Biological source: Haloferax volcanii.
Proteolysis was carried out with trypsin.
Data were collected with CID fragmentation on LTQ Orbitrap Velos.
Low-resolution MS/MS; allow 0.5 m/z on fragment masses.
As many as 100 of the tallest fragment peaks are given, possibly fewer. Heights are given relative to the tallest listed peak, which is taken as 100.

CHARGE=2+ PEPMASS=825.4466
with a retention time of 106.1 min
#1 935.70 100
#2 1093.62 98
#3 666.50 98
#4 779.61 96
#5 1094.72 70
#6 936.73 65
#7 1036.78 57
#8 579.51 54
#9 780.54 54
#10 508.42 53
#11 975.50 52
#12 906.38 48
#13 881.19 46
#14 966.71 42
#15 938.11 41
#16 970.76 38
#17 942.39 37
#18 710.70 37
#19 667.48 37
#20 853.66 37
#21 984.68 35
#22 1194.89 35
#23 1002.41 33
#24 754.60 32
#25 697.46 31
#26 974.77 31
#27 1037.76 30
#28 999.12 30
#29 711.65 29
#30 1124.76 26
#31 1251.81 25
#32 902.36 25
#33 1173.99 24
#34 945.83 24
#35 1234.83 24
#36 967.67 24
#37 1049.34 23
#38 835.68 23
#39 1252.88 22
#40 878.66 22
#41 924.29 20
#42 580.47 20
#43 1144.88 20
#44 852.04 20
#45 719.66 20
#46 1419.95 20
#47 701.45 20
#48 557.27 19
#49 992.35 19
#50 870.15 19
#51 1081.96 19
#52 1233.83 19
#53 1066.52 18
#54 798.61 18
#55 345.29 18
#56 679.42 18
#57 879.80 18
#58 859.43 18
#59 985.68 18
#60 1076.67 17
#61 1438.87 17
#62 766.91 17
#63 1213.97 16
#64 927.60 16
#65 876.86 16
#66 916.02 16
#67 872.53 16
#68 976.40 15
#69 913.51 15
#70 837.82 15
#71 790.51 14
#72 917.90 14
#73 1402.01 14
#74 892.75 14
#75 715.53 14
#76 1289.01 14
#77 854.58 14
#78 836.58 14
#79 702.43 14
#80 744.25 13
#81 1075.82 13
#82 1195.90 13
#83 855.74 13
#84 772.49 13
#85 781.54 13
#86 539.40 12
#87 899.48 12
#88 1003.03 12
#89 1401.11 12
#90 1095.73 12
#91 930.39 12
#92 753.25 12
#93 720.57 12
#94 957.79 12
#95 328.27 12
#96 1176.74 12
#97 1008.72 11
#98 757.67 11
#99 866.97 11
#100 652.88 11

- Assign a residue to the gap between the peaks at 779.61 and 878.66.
  Difference 99.05, in line with valine (V) (residue mass 99.07).

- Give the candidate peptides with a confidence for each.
  VLDAGTGTGVLSAYLGR (0.99)

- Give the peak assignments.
  935.70 [y9], 1093.62 [y11], 666.50 [y6], 779.61 [y7], 1094.72 [y11 isotope], 936.73 [y9 isotope], 1036.78 [y10], 579.51 [y5], 780.54 [y7 isotope], 508.42 [y4], 966.71 [b11-H2O], 667.48 [y6 isotope], 984.68 [b11], 1194.89 [y12], 697.46 [b8-H2O], 1037.76 [y10 isotope], 1124.76 [b13-H2O], 1251.81 [y13], 1234.83 [y13-NH3], 967.67 [b11-H2O isotope], 1252.88 [y13 isotope], 878.66 [y8], 580.47 [y5 isotope], 719.66 [y15²⁺], 1233.83 [y13-H2O], 345.29 [y3], 985.68 [b11 isotope], 715.53 [b8], 1195.90 [y12 isotope], 772.49 [b9], 539.40 [b6-H2O], 328.27 [b3], 1176.74 [y12-H2O]